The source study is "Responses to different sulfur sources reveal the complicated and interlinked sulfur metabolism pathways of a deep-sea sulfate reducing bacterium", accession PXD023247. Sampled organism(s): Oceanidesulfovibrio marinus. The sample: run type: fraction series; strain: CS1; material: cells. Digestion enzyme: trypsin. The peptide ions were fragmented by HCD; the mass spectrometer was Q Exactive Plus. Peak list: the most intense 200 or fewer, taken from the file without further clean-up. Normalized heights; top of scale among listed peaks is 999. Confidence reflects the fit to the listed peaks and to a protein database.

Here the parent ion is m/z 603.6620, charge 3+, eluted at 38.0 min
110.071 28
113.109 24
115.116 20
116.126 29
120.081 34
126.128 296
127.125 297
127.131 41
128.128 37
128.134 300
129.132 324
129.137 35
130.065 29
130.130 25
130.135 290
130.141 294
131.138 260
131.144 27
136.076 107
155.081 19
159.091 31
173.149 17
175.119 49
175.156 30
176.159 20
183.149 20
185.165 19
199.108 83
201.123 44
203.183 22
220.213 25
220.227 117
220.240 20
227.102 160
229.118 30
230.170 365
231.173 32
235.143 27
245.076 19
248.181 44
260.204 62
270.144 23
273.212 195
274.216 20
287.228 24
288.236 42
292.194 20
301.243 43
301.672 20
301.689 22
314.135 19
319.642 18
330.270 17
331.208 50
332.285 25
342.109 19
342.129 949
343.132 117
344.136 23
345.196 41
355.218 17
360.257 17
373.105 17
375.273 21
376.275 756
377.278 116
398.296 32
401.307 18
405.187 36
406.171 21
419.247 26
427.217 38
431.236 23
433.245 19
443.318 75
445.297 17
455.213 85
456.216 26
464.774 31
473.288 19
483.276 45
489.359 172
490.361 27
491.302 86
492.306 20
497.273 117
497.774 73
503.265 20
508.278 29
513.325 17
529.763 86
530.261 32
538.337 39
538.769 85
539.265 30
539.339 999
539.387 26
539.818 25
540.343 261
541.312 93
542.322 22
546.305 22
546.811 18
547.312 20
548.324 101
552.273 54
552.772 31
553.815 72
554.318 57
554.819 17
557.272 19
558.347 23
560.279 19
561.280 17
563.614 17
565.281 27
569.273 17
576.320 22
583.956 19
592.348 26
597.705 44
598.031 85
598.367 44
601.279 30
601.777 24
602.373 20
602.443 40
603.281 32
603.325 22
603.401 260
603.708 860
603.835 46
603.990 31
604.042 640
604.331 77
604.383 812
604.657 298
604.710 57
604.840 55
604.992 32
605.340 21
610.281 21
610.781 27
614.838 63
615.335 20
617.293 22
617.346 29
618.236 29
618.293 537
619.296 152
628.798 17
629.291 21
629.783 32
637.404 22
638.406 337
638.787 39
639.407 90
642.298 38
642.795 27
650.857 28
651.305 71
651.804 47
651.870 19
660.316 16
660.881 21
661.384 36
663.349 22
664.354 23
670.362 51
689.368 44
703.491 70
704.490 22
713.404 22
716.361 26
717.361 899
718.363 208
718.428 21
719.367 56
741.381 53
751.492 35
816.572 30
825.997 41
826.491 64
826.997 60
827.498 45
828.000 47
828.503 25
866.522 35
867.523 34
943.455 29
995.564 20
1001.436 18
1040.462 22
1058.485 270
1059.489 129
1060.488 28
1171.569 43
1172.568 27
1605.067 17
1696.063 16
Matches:
* [TMT6plex]-DASDVPEDLVYK[TMT6plex] (very strong, 99%)
Modified residues: a TMT 6/10/11-plex tag on the N-terminus and a TMT 6/10/11-plex tag on K12 | Chemical formula: C75[13C]8H131N15[15N]2O27 | Theoretical neutral mass: 1807.9609 Da | Error: +1.8 ppm | Bonds covered: 10 of 11 | Observed mass: 1807.964 Da | Stretches of unproven order: A2-S3
Annotation:
reporter: 126.128
reporter: 127.125
reporter: 127.131
reporter: 128.128
reporter: 128.134
reporter: 129.132
reporter: 129.137
reporter: 130.130
reporter: 130.135
reporter: 130.141
reporter: 131.138
reporter: 131.144
Y immonium: 136.076
int(PE-28): 199.108
int(DL-28): 201.123
int(PE): 227.102
int(DL): 229.118
intact tag: 230.170
intact tag 13C: 231.173
int(ED): 245.076
int(PED): 342.129
int(PED) 13C: 343.132
int(PED) 13C2: 344.136
b1: 345.196
y1: 376.275
y1 13C: 377.278
int(PEDL): 455.213
int(PEDL) 13C: 456.216
b3: 503.265
y2: 539.339
y2 13C: 540.343
b4: 618.293
b4 13C: 619.296
y3: 638.406
y3 13C: 639.407
a5: 689.368
b5: 717.361
b5 13C: 718.363
b5 13C2: 719.367
y4: 751.492
y5: 866.522
y5 13C: 867.523
b7: 943.455
y6: 995.564
b8: 1058.485
b8 13C: 1059.489
b8 13C2: 1060.488
b9: 1171.569
b9 13C: 1172.568